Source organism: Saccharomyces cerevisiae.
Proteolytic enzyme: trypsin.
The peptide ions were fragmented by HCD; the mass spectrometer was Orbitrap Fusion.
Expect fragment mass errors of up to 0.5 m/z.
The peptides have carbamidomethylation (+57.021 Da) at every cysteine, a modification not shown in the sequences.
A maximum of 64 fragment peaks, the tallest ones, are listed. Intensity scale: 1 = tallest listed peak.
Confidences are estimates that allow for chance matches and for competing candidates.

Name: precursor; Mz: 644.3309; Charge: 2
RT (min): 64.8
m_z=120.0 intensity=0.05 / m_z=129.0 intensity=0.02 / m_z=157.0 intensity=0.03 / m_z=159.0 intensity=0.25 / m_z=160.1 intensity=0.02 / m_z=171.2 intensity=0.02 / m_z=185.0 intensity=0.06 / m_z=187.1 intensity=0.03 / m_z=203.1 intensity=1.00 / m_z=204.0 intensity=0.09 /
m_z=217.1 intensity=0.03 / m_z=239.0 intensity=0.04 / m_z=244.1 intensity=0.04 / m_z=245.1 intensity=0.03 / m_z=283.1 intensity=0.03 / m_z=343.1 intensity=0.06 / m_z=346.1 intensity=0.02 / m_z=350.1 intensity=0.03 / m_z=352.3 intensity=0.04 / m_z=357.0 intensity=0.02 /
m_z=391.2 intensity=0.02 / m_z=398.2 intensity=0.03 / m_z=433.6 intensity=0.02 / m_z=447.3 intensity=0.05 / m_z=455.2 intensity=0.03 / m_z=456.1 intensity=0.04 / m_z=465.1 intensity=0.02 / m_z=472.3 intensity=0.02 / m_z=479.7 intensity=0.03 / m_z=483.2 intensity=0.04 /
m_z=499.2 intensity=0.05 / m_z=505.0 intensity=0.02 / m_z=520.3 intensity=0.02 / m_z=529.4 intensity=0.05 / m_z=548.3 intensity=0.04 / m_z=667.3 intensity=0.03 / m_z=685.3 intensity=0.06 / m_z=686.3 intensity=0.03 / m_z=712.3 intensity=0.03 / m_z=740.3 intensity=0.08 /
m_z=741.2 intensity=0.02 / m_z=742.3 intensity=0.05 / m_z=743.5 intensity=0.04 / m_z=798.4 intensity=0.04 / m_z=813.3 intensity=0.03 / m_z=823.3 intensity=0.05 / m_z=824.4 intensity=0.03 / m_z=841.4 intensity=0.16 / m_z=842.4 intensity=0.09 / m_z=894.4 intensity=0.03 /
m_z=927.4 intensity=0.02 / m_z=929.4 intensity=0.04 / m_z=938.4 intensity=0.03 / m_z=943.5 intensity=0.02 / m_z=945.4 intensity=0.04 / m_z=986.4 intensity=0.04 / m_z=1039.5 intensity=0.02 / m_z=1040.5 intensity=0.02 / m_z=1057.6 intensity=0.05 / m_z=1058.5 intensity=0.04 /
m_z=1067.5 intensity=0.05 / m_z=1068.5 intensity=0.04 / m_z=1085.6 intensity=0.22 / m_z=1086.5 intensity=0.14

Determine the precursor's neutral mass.
1286.647 Da, calculated as (m/z − 1.00728) × 2.

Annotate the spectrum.
203.1: y2 +PS
350.1: y3 +F
447.3: y4 +P
548.3: y5 +T
685.3: y6 +H
798.4: y7 +L
945.4: y8 +F
157.0: b2 +VG
343.1: b3 +W
740.3: b6 +FLH
841.4: b7 +T
1085.6: b9 +PF
185.0: y2-H2O
667.3: y6-H2O
927.4: y8-H2O
472.3: b4-H2O
823.3: b7-H2O
1067.5: b9-H2O
129.0: a2
1057.6: a9
120.0: F immonium
159.0: W immonium
686.3: y6 isotope
741.2: b6 isotope
824.4: b7-H2O isotope
842.4: b7 isotope
1068.5: b9-H2O isotope
1086.5: b9 isotope

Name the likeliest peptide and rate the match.
VGWFLHTPFPS
Confidence: confident
Could also be: none in contention

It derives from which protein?
Alpha,alpha-trehalose-phosphate synthase [UDP-forming] 56 kDa subunit (TPS1, Q00764), residues 180 to 190.

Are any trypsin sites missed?
Missed sites: 0.

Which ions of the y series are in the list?
y2, y3, y4, y5, y6, y7 and y8.

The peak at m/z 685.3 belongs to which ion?
Peak m/z 685.3 -> y6: the last 6 residues (HTPFPS), charge 1+.